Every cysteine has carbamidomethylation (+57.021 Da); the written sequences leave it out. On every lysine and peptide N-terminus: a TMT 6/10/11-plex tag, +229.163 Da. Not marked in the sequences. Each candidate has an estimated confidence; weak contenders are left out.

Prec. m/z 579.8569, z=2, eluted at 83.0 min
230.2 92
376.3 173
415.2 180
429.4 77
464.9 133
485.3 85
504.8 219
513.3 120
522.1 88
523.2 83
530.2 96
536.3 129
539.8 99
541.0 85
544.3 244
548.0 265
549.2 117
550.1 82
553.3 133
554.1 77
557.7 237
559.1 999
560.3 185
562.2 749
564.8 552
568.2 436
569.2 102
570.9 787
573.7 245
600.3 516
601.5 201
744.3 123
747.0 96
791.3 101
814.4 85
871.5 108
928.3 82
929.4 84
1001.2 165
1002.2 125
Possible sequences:
  AALDTLGLR [0.90]
Modifications: only the fixed ones | Elemental formula: C48[13C]4H92N13[15N]O15 | Precursor mass error: +1.8 ppm | Intensity explained: 35% | Backbone bonds with an ion: 4 of 8 | From protein: Uncharacterized protein C6orf47 (C6orf47, O95873) | Residues: 204-212 | Residues whose order the peaks leave open: A1-L3, T5-L6, L8-R9
Fragment matches:
485.3	b(3)
559.1	y(5)
560.3	y(5) 13C
570.9	prec-H2O(2+)
600.3	b(4)
601.5	b(4) 13C
814.4	b(6)
871.5	b(7)

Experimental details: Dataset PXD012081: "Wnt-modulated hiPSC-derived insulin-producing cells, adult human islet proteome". Sample organism: Homo sapiens. Recorded for this sample: run type: fraction series; material: hiPSC-derived pancreatic endocrine cells and adult pancreatic islets (mixed in TMT pool); extract: basic pH reversed-phase peptide fraction. Cleavage enzyme: trypsin. Instrument used: Orbitrap Fusion. Fragmentation used: CID. Fragment tolerance: 0.5 m/z.